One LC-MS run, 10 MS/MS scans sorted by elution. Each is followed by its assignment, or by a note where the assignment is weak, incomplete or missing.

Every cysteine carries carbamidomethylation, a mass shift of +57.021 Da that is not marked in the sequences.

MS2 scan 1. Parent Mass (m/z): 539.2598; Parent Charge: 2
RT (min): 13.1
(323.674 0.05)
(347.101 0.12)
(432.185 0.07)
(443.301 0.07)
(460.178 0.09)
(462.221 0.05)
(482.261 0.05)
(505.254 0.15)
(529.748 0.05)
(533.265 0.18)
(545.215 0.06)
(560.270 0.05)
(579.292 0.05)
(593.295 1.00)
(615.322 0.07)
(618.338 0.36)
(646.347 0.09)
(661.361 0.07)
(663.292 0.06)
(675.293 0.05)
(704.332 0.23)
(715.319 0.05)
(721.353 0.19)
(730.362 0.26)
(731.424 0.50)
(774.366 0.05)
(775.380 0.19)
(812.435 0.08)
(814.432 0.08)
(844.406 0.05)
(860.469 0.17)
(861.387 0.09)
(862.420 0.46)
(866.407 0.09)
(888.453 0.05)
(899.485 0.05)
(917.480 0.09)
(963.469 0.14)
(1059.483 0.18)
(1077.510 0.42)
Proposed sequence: none found

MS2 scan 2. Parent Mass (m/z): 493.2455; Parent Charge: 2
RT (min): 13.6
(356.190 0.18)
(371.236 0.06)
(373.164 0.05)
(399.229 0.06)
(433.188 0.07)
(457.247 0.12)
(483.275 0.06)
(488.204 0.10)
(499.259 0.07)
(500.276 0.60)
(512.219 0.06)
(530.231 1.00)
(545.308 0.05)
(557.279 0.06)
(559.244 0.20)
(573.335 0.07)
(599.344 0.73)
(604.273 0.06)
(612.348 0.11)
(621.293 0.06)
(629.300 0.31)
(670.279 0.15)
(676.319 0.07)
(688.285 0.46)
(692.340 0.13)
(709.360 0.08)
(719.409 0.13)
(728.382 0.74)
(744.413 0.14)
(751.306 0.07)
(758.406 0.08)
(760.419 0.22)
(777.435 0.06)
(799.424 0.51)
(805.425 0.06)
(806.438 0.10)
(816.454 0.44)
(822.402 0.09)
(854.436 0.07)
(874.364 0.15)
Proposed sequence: GEAEVEVPR
Posterior probability: 95%
Ions assigned:
(356.190 0.18) [?]
(371.236 0.06) [y3]
(373.164 0.05) [?]
(399.229 0.06) [?]
(433.188 0.07) [?]
(457.247 0.12) [?]
(483.275 0.06) [?]
(488.204 0.10) [?]
(499.259 0.07) [?]
(500.276 0.60) [y4]
(512.219 0.06) [?]
(530.231 1.00) [?]
(545.308 0.05) [?]
(557.279 0.06) [?]
(559.244 0.20) [?]
(573.335 0.07) [?]
(599.344 0.73) [y5]
(604.273 0.06) [?]
(612.348 0.11) [?]
(621.293 0.06) [?]
(629.300 0.31) [?]
(670.279 0.15) [?]
(676.319 0.07) [?]
(688.285 0.46) [?]
(692.340 0.13) [?]
(709.360 0.08) [?]
(719.409 0.13) [?]
(728.382 0.74) [y6]
(744.413 0.14) [?]
(751.306 0.07) [?]
(758.406 0.08) [?]
(760.419 0.22) [?]
(777.435 0.06) [?]
(799.424 0.51) [y7]
(805.425 0.06) [?]
(806.438 0.10) [?]
(816.454 0.44) [?]
(822.402 0.09) [?]
(854.436 0.07) [?]
(874.364 0.15) [?]

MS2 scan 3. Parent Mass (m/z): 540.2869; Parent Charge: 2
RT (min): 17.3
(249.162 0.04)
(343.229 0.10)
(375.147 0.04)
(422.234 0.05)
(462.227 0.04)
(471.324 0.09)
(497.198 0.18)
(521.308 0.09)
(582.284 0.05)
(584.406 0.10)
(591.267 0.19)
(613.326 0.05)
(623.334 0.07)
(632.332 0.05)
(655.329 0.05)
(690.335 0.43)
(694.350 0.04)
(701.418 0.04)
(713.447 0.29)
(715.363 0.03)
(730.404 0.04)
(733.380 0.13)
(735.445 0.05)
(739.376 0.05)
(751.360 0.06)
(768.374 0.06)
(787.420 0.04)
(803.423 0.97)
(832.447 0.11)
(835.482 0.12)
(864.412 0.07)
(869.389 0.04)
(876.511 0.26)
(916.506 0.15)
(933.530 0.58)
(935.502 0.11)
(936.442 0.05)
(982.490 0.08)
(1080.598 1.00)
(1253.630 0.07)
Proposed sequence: YLLVENSNK
Posterior probability: 95%
Ions assigned:
(249.162 0.04) [a2]
(343.229 0.10) [?]
(375.147 0.04) [?]
(422.234 0.05) [?]
(462.227 0.04) [y4]
(471.324 0.09) [?]
(497.198 0.18) [?]
(521.308 0.09) [?]
(582.284 0.05) [?]
(584.406 0.10) [?]
(591.267 0.19) [y5]
(613.326 0.05) [?]
(623.334 0.07) [?]
(632.332 0.05) [?]
(655.329 0.05) [?]
(690.335 0.43) [y6]
(694.350 0.04) [?]
(701.418 0.04) [?]
(713.447 0.29) [?]
(715.363 0.03) [b6-NH3]
(730.404 0.04) [?]
(733.380 0.13) [?]
(735.445 0.05) [?]
(739.376 0.05) [?]
(751.360 0.06) [?]
(768.374 0.06) [?]
(787.420 0.04) [?]
(803.423 0.97) [y7]
(832.447 0.11) [?]
(835.482 0.12) [?]
(864.412 0.07) [?]
(869.389 0.04) [?]
(876.511 0.26) [?]
(916.506 0.15) [y8]
(933.530 0.58) [?]
(935.502 0.11) [?]
(936.442 0.05) [?]
(982.490 0.08) [?]
(1080.598 1.00) [?]
(1253.630 0.07) [?]

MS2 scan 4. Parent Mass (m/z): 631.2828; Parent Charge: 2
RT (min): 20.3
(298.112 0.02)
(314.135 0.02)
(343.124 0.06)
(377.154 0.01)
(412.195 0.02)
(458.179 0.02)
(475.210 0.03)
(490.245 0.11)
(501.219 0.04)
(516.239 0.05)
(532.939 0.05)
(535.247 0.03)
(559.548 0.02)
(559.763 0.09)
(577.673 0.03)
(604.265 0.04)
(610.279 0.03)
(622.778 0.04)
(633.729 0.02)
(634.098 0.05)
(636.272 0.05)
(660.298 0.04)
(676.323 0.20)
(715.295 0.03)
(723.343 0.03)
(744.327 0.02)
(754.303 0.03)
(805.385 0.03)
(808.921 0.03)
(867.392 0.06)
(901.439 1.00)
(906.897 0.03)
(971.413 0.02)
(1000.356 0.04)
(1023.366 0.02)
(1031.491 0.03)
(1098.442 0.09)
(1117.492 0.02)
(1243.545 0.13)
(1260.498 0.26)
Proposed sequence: GSSEPQWLDDK
Posterior probability: 70%
Alternatives: none of these - 30%
Ions assigned:
(298.112 0.02) [?]
(314.135 0.02) [internal-SEP]
(343.124 0.06) [b4-H2O]
(377.154 0.01) [?]
(412.195 0.02) [internal-PQW]
(458.179 0.02) [?]
(475.210 0.03) [?]
(490.245 0.11) [y4]
(501.219 0.04) [?]
(516.239 0.05) [?]
(532.939 0.05) [?]
(535.247 0.03) [?]
(559.548 0.02) [?]
(559.763 0.09) [?]
(577.673 0.03) [?]
(604.265 0.04) [?]
(610.279 0.03) [?]
(622.778 0.04) [precursor-NH3²⁺]
(633.729 0.02) [?]
(634.098 0.05) [?]
(636.272 0.05) [?]
(660.298 0.04) [?]
(676.323 0.20) [y5]
(715.295 0.03) [?]
(723.343 0.03) [?]
(744.327 0.02) [?]
(754.303 0.03) [b7-H2O]
(805.385 0.03) [?]
(808.921 0.03) [?]
(867.392 0.06) [b8-H2O]
(901.439 1.00) [y7]
(906.897 0.03) [?]
(971.413 0.02) [?]
(1000.356 0.04) [?]
(1023.366 0.02) [?]
(1031.491 0.03) [?]
(1098.442 0.09) [b10-NH3]
(1117.492 0.02) [?]
(1243.545 0.13) [?]
(1260.498 0.26) [?]

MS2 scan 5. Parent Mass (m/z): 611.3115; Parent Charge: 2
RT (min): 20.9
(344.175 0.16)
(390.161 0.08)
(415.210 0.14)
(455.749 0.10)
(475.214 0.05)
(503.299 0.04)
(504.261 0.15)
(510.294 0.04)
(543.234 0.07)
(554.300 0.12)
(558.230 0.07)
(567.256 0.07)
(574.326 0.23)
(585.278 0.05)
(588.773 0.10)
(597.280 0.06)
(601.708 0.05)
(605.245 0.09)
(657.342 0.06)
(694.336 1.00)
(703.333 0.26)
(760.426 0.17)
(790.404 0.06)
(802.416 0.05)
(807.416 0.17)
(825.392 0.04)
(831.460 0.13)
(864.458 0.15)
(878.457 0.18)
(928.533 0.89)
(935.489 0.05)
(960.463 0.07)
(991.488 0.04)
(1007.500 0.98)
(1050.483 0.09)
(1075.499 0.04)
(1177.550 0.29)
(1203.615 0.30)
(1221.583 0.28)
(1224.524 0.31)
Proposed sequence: TIEAIPGTYEK
Posterior probability: 90%
Ions assigned:
(344.175 0.16) [b3]
(390.161 0.08) [?]
(415.210 0.14) [b4]
(455.749 0.10) [?]
(475.214 0.05) [?]
(503.299 0.04) [?]
(504.261 0.15) [y9²⁺]
(510.294 0.04) [b5-H2O]
(543.234 0.07) [?]
(554.300 0.12) [?]
(558.230 0.07) [?]
(567.256 0.07) [?]
(574.326 0.23) [?]
(585.278 0.05) [?]
(588.773 0.10) [?]
(597.280 0.06) [y5]
(601.708 0.05) [?]
(605.245 0.09) [?]
(657.342 0.06) [?]
(694.336 1.00) [y6]
(703.333 0.26) [?]
(760.426 0.17) [?]
(790.404 0.06) [y7-NH3]
(802.416 0.05) [?]
(807.416 0.17) [y7]
(825.392 0.04) [?]
(831.460 0.13) [?]
(864.458 0.15) [?]
(878.457 0.18) [y8]
(928.533 0.89) [?]
(935.489 0.05) [?]
(960.463 0.07) [?]
(991.488 0.04) [?]
(1007.500 0.98) [y9]
(1050.483 0.09) [?]
(1075.499 0.04) [?]
(1177.550 0.29) [?]
(1203.615 0.30) [?]
(1221.583 0.28) [?]
(1224.524 0.31) [?]

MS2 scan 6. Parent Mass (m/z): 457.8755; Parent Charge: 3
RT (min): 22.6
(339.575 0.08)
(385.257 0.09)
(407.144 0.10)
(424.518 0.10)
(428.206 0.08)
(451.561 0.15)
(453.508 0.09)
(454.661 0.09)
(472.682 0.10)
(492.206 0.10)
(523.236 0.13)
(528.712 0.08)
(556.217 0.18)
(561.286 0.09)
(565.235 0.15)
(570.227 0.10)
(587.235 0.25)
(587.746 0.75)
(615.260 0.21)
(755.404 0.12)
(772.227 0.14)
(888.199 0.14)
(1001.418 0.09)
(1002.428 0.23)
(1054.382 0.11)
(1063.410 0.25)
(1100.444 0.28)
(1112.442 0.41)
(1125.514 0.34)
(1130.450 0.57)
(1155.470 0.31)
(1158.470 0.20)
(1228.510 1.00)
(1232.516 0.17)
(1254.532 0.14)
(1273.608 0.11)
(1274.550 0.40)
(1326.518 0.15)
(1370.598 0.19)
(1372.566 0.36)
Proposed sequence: unknown

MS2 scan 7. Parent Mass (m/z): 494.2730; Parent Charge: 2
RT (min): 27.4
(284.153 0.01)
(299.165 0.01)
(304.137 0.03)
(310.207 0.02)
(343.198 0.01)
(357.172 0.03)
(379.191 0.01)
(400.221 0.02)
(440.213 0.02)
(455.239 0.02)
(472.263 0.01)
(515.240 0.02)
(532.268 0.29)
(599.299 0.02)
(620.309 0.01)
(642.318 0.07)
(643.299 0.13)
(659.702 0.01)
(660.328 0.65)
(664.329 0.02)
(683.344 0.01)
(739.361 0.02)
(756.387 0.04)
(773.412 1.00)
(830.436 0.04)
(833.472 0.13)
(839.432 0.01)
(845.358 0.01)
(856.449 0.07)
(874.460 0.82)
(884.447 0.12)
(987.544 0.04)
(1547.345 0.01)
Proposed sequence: ITLQDLER
Posterior probability: 95%
Ions assigned:
(284.153 0.01) [?]
(299.165 0.01) [?]
(304.137 0.03) [?]
(310.207 0.02) [b3-H2O]
(343.198 0.01) [internal-TLQ]
(357.172 0.03) [?]
(379.191 0.01) [?]
(400.221 0.02) [y3-NH3]
(440.213 0.02) [?]
(455.239 0.02) [?]
(472.263 0.01) [?]
(515.240 0.02) [y4-NH3]
(532.268 0.29) [y4]
(599.299 0.02) [?]
(620.309 0.01) [?]
(642.318 0.07) [y5-H2O]
(643.299 0.13) [y5-NH3]
(659.702 0.01) [?]
(660.328 0.65) [y5]
(664.329 0.02) [?]
(683.344 0.01) [?]
(739.361 0.02) [?]
(756.387 0.04) [y6-NH3]
(773.412 1.00) [y6]
(830.436 0.04) [?]
(833.472 0.13) [?]
(839.432 0.01) [?]
(845.358 0.01) [?]
(856.449 0.07) [y7-H2O]
(874.460 0.82) [y7]
(884.447 0.12) [?]
(987.544 0.04) [precursor]
(1547.345 0.01) [?]

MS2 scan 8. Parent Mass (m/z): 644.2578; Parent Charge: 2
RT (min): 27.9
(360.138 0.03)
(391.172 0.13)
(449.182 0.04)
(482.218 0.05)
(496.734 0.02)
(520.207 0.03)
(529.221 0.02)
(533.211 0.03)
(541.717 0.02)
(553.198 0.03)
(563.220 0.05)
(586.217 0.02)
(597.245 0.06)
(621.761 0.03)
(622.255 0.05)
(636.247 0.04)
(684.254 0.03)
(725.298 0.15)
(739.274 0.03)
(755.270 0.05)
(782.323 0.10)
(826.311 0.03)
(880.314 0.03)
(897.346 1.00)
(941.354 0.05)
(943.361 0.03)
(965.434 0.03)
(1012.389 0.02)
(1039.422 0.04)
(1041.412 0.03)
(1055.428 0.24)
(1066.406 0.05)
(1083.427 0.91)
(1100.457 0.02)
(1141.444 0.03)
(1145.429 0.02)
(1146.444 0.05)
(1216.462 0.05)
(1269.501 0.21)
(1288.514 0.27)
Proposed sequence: no peptide assigned

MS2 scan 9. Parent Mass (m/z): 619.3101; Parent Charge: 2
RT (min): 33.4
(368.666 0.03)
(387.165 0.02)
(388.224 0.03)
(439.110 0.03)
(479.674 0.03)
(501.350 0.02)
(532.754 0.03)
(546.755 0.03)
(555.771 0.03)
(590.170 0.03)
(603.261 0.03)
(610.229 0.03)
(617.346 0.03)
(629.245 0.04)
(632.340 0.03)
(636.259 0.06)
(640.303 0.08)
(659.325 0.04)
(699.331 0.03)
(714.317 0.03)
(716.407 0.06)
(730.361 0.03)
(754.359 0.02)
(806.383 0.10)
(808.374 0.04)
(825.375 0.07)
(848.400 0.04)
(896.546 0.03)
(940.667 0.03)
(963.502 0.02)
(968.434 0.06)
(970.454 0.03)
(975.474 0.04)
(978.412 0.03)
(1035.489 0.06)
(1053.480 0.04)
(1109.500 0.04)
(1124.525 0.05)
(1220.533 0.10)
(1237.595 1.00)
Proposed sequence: LGVYFGGYSFK
Posterior probability: 50%
Alternatives: none of these - 50%
Ions assigned:
(368.666 0.03) [?]
(387.165 0.02) [?]
(388.224 0.03) [?]
(439.110 0.03) [?]
(479.674 0.03) [?]
(501.350 0.02) [?]
(532.754 0.03) [?]
(546.755 0.03) [?]
(555.771 0.03) [?]
(590.170 0.03) [?]
(603.261 0.03) [?]
(610.229 0.03) [?]
(617.346 0.03) [?]
(629.245 0.04) [?]
(632.340 0.03) [?]
(636.259 0.06) [?]
(640.303 0.08) [y6-H2O]
(659.325 0.04) [?]
(699.331 0.03) [?]
(714.317 0.03) [?]
(716.407 0.06) [?]
(730.361 0.03) [?]
(754.359 0.02) [?]
(806.383 0.10) [?]
(808.374 0.04) [?]
(825.375 0.07) [?]
(848.400 0.04) [?]
(896.546 0.03) [?]
(940.667 0.03) [?]
(963.502 0.02) [?]
(968.434 0.06) [y8]
(970.454 0.03) [?]
(975.474 0.04) [?]
(978.412 0.03) [?]
(1035.489 0.06) [?]
(1053.480 0.04) [?]
(1109.500 0.04) [?]
(1124.525 0.05) [y10]
(1220.533 0.10) [?]
(1237.595 1.00) [?]

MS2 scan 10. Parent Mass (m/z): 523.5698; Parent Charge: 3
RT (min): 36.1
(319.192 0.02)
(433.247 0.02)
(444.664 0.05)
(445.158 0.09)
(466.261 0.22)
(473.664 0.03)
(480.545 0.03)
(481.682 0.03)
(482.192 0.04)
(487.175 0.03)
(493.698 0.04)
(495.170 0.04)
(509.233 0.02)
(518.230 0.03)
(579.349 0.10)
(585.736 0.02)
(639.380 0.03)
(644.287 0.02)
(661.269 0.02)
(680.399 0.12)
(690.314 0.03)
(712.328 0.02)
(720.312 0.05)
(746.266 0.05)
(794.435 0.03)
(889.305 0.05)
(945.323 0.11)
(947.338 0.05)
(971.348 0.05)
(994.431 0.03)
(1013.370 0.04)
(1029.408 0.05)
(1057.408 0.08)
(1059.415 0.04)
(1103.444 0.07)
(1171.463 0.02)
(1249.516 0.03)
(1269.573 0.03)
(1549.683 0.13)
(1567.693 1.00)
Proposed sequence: no peptide assigned

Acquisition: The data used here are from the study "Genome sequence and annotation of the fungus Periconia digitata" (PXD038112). The sample material stems from Periconia digitata. Recorded for this sample: strain: Y3 (CNCM I-4278); material: mycelium. Digest: trypsin. The mass spectrometer was timsTOF Pro.